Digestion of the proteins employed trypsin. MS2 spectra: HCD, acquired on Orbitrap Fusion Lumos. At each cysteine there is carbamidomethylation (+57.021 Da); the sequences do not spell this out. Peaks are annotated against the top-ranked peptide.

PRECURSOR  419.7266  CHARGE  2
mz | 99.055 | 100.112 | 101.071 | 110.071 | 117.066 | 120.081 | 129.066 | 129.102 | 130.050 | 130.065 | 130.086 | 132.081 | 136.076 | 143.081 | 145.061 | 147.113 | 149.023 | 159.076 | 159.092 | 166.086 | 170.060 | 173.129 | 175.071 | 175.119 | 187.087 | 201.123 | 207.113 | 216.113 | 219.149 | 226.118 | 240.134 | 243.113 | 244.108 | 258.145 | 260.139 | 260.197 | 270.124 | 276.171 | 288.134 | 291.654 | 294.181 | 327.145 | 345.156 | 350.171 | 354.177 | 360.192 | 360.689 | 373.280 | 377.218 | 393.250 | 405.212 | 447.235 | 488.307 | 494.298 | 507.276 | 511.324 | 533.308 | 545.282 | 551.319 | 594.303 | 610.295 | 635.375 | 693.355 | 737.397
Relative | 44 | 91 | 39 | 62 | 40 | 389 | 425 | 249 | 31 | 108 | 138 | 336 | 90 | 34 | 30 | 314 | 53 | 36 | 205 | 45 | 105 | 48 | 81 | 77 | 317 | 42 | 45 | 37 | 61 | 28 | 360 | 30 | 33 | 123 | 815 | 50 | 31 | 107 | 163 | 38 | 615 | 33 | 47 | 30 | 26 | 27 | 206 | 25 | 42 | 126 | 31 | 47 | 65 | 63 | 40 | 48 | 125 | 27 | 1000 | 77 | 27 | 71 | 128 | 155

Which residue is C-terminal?
Lysine (K).

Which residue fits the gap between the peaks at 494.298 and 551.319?
That is a gap of 57.021, so it matches glycine (G) (residue mass 57.021).

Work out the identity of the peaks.
y1 +K = 147.113 | y2 +F = 294.181 | y3 +V = 393.250 | y4 +T = 494.298 | y5 +G = 551.319 | y6 +W = 737.397 | b2 +TW = 288.134 | b3 +G = 345.156 | y1-H2O = 129.102 | y1-NH3 = 130.086 | y2-H2O = 276.171 | y5-H2O = 533.308 | y6-NH3(2+) = 360.689 | b2-H2O = 270.124 | b3-H2O = 327.145 | a2 = 260.139 | int(GT) = 159.076 | int(TV-CO) = 173.129 | int(TV) = 201.123 | int(WG-CO) = 216.113 | int(GTV-H2O) = 240.134 | int(WG) = 244.108 | int(GTV) = 258.145 | int(GTVF) = 405.212 | imm F = 120.081 | imm W = 159.092

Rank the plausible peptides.
  TWGTVFK	0.99

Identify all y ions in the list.
y1, y2, y3, y4, y5 and y6.

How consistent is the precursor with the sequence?
Expected m/z 419.7265; deviation +0.2 ppm.

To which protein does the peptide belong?
Phenylalanine-4-hydroxylase (PAH, P00439), residues 186 to 192.